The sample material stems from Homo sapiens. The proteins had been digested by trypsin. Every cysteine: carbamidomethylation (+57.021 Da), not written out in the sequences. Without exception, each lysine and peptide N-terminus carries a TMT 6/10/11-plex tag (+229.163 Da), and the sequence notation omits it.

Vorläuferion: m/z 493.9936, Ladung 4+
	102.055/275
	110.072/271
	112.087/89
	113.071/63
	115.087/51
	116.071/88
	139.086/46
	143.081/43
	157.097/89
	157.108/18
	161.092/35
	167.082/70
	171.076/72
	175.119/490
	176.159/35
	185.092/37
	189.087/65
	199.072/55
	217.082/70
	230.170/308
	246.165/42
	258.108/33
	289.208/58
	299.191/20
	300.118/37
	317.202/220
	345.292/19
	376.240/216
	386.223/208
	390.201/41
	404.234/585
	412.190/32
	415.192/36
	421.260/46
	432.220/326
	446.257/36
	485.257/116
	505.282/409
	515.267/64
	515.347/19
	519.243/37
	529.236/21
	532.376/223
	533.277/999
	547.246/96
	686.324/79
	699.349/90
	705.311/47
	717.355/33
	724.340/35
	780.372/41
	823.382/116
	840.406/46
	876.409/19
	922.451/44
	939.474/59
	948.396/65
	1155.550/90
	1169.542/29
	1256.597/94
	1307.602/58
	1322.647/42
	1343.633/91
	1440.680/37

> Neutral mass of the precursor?
1971.945 Da, where the mass equals 4 times (m/z − 1.00728).

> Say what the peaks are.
{"102.06": "immonium E", "110.07": "immonium H", "112.09": "immonium R-NH3", "157.10": "internal PS-CO", "157.11": "y1-H2O", "161.09": "internal ST-CO", "167.08": "internal PS-H2O", "171.08": "internal ST-H2O", "175.12": "y1", "185.09": "internal PS", "189.09": "internal ST", "199.07": "internal SE-H2O", "217.08": "internal SE", "230.17": "cleaved tag", "258.11": "internal QE", "289.21": "a1", "317.20": "b1", "376.24": "a2", "386.22": "b2-H2O", "404.23": "b2", "412.19": "y6-NH3++", "415.19": "y3-NH3", "432.22": "y3", "505.28": "a3", "515.27": "b3-H2O", "529.24": "y4-H2O", "533.28": "b3", "547.25": "y4", "686.32": "y5-NH3", "699.35": "b5-H2O", "717.36": "b5", "823.38": "y6-NH3", "840.41": "y6", "922.45": "y7-NH3", "939.47": "y7", "1155.55": "y9", "1256.60": "y10", "1343.63": "y11", "1440.68": "y12"}

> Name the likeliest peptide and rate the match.
1) SSEPSTSEVHRDQER | 99%

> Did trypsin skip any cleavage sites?
It contains 1, located after R11.